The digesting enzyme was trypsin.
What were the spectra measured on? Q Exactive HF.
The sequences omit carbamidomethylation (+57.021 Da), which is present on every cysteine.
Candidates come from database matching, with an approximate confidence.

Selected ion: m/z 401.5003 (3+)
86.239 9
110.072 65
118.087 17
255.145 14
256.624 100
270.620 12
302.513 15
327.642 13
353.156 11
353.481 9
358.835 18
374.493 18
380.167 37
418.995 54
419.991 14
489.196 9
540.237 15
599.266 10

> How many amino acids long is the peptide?
9 amino acid residues.

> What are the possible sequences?
MRDHNM(+15.99)M(+15.99)HV, probability 99%

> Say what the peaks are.
- 110.072: immonium H
- 118.087: y1
- 255.145: y2
- 270.620: b4 2+
- 327.642: b5 2+
- 380.167: precursor-CH4SO 3+
- 540.237: b4

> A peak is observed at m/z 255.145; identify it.
m/z 255.145, ion y2, the last 2 residues (HV), charge 1+.

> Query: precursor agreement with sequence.
Calculated m/z: 401.5003; error: 0.0 ppm.